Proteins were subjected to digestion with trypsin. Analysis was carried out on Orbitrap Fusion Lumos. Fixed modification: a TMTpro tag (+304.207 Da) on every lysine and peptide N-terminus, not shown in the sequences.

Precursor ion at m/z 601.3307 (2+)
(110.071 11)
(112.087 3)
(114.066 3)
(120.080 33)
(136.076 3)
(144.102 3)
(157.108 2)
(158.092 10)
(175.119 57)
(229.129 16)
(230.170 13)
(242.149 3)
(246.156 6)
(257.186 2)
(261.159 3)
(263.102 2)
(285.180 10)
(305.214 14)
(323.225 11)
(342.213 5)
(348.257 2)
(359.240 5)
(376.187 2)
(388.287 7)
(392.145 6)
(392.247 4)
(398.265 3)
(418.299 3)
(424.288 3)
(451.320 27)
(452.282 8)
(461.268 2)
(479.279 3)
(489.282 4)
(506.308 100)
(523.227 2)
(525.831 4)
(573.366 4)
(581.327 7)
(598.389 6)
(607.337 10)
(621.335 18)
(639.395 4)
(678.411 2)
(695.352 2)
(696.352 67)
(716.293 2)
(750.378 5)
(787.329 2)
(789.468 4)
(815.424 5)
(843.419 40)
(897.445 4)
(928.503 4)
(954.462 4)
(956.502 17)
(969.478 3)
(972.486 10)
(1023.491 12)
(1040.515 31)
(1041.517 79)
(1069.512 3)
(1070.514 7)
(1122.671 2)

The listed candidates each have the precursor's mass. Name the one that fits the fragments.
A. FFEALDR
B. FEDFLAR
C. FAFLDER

It is B, FEDFLAR. Matches (b and y ions) = 3 for A, 11 for B and 3 for C.

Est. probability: 99%
Annotated peaks:
ion	m/z
y1+	175.119
y2+	246.156
y3+	359.240
y4+	506.308
y5+	621.335
y6+	750.378
b1+	452.282
b2+	581.327
b3+	696.352
b4+	843.419
b5+	956.502
y1-H2O+	157.108
y1-NH3+	158.092
y2-NH3+	229.129
y3-NH3+	342.213
y4-NH3+	489.282
a1+	424.288
a4+	815.424
a5+	928.503
internal-FL	261.159
internal-DF	263.102
internal-DFL	376.187
internal-EDF	392.145
imm R-NH3	112.087
imm F	120.080
intact tag	305.214